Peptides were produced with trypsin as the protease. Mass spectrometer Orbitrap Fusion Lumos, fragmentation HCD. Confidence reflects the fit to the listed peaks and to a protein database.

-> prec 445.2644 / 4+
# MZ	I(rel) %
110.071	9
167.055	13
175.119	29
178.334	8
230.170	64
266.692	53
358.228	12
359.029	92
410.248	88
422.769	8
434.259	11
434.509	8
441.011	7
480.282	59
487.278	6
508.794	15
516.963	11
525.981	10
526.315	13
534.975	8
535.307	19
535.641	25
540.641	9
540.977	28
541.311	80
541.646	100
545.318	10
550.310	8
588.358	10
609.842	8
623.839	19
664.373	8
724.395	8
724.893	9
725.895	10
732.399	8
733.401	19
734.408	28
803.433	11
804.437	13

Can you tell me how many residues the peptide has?
The peptide has 9 residues.

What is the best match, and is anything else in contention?
(tmt)-QEK(tmt)DGTEK(tmt)R
Assignment confidence: very strong, 99%
Alternatives: -

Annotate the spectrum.
m/z 175.12: y1
m/z 230.17: whole tag
m/z 266.69: y2 2+
m/z 358.23: b1
m/z 410.25: y5 2+
m/z 422.77: b3 2+
m/z 441.01: prec-NH3 4+
m/z 480.28: b4 2+
m/z 508.79: b5 2+
m/z 550.31: b6-H2O 2+
m/z 588.36: internal-TEK(tmt)
m/z 623.84: b7 2+

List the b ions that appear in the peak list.
b1, b3, b4, b5 and b7.

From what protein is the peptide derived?
High mobility group protein HMG-I/HMG-Y (HMGA1, P17096), residues 16 to 24.

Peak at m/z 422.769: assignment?
The peak at m/z 422.769 is b3 2+: the first 3 residues (QEK), charge 2+.